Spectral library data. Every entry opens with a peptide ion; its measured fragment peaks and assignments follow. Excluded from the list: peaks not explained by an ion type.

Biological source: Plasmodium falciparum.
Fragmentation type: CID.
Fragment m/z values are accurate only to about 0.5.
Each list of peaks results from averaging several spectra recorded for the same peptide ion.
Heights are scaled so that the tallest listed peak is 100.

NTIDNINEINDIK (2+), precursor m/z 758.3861
375.3;27% y3+
594.3;23% y10++
602.5;57% y5+
651.0;61% y11++
692.4;34% y12-H2O++
749.3;100% p-H2O++
845.4;91% y7+
846.5;31% y7+ 13C
1027.5;20% b9+
1072.9;45% y9+
1187.6;77% y10+
1188.5;46% y10+ 13C
1256.7;36% b11+
Match probability: 0.99

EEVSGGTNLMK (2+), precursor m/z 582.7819
240.9;6% b2-H2O+
259.0;11% b2+
278.2;16% y2+
340.2;25% b3-H2O+
358.3;6% b3+
391.3;6% y3+
427.2;26% b4-H2O+
453.9;39% y9++
505.3;23% y4+
541.1;9% b6-H2O+
573.7;72% p-H2O++
606.3;18% y5+
642.3;17% b7-H2O+
663.4;20% y6+
664.5;6% y6+ 13C
720.4;62% y7+
721.3;23% y7+ 13C
790.4;11% y8-NH3+
807.4;100% y8+
808.4;26% y8+ 13C
869.4;37% b9-H2O+
906.5;22% y9+
907.4;8% y9+ 13C
1000.4;28% b10-H2O+
Match probability: 0.99

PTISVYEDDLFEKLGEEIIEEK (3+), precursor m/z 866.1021
399.3;5% b4+
480.3;16% b5-H2O+
760.5;14% y6+
761.6;6% y6+ 13C
789.2;15% y13++
889.6;11% y7+
890.6;3% y7+ 13C
946.5;25% y8+
947.6;16% y8+ 13C
968.8;18% y16++
1050.3;100% y17++
1059.6;20% y9+
1060.6;10% y9+ 13C
1099.9;33% y18++
1143.4;91% y19++
1170.6;12% y10-NH3+
1199.9;64% y20++
1250.4;22% y21++
Match probability: 0.99